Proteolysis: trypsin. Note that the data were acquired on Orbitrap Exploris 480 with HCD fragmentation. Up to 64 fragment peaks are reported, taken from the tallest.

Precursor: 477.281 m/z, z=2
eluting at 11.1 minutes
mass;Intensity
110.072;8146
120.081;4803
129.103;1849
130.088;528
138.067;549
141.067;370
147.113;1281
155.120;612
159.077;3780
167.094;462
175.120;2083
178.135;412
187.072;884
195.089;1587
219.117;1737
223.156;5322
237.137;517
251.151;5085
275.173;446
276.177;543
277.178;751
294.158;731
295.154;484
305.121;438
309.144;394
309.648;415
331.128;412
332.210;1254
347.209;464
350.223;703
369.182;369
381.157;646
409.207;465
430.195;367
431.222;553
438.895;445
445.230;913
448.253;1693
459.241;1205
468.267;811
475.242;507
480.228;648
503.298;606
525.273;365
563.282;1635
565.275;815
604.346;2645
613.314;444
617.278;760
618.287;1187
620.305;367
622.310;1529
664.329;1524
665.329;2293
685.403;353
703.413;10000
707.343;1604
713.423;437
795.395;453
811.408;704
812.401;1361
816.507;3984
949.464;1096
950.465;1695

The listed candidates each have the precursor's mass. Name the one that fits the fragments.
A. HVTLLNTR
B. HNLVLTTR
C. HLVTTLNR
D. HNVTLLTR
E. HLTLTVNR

Best fit: C

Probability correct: 0.99
Ion assignments: 110.072: imm H, 175.120: y1, 223.156: a2, 251.151: b2, 294.158: y5-NH3 2+, 332.210: b3-H2O, 350.223: b3, 468.267: prec-H2O 2+, 503.298: y4, 604.346: y5, 685.403: y6-H2O, 703.413: y6, 816.507: y7
Likely also present: DAGHVHFTDTTAR (3+), giving 187.072: b2, 347.209: y3, 381.157: b4, 448.253: y4, 563.282: y5, 664.329: y6